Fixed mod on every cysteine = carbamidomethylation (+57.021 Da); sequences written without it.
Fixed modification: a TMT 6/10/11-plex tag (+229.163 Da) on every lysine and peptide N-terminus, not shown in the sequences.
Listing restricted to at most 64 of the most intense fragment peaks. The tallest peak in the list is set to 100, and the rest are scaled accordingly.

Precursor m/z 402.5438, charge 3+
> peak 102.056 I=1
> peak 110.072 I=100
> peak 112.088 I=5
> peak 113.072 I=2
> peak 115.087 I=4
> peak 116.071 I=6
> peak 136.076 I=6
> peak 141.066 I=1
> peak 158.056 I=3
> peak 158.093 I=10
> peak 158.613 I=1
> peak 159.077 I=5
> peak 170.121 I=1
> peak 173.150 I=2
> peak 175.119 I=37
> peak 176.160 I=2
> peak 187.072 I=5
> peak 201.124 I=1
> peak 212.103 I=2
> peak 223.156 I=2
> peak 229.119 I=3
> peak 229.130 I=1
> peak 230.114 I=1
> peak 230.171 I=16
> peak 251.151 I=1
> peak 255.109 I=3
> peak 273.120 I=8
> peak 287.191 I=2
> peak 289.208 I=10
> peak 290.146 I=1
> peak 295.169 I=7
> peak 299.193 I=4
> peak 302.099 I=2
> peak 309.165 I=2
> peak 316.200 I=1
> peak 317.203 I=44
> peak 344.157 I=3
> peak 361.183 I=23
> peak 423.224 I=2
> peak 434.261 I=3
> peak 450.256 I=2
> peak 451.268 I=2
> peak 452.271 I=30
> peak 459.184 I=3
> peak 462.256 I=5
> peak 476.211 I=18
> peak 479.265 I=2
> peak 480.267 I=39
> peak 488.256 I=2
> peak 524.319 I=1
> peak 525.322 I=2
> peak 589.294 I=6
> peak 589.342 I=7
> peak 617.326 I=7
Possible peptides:
#1 SYHIDADR, probability 0.99
Mods: only the fixed ones; Formula: C49[13C]4H81N14[15N]O17; Matched intensity: 86%; Backbone bonds with an ion: 7 of 7; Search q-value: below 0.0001; Measured neutral mass: 1204.610 Da; Residues whose order the peaks leave open: none
Fragment assignments:
> peak 102.056 I=1 [n/a]
> peak 110.072 I=100 [imm. H]
> peak 112.088 I=5 [imm. R-17]
> peak 113.072 I=2 [n/a]
> peak 115.087 I=4 [n/a]
> peak 116.071 I=6 [n/a]
> peak 136.076 I=6 [imm. Y]
> peak 141.066 I=1 [n/a]
> peak 158.056 I=3 [n/a]
> peak 158.093 I=10 [y1-17]
> peak 158.613 I=1 [n/a]
> peak 159.077 I=5 [int(DA-28)]
> peak 170.121 I=1 [n/a]
> peak 173.150 I=2 [n/a]
> peak 175.119 I=37 [y1]
> peak 176.160 I=2 [n/a]
> peak 187.072 I=5 [int(DA)]
> peak 201.124 I=1 [int(ID-28)]
> peak 212.103 I=2 [n/a]
> peak 223.156 I=2 [int(HI-28)]
> peak 229.119 I=3 [int(ID)]
> peak 229.130 I=1 [n/a]
> peak 230.114 I=1 [n/a]
> peak 230.171 I=16 [whole tag]
> peak 251.151 I=1 [int(HI)]
> peak 255.109 I=3 [n/a]
> peak 273.120 I=8 [y2-17]
> peak 287.191 I=2 [n/a]
> peak 289.208 I=10 [a1]
> peak 290.146 I=1 [y2]
> peak 295.169 I=7 [n/a]
> peak 299.193 I=4 [n/a]
> peak 302.099 I=2 [int(DAD)]
> peak 309.165 I=2 [b3^2+]
> peak 316.200 I=1 [n/a]
> peak 317.203 I=44 [b1]
> peak 344.157 I=3 [y3-17]
> peak 361.183 I=23 [y3]
> peak 423.224 I=2 [b5^2+]
> peak 434.261 I=3 [n/a]
> peak 450.256 I=2 [n/a]
> peak 451.268 I=2 [n/a]
> peak 452.271 I=30 [a2]
> peak 459.184 I=3 [y4-17]
> peak 462.256 I=5 [b2-18]
> peak 476.211 I=18 [y4]
> peak 479.265 I=2 [n/a]
> peak 480.267 I=39 [b2]
> peak 488.256 I=2 [n/a]
> peak 524.319 I=1 [n/a]
> peak 525.322 I=2 [n/a]
> peak 589.294 I=6 [y5]
> peak 589.342 I=7 [n/a]
> peak 617.326 I=7 [b3]

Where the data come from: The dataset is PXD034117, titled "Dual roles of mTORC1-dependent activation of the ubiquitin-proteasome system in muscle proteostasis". Species: Mus musculus. Experimental condition: material: skeletal muscle. Digestion enzyme: trypsin. Instrument | Q Exactive HF.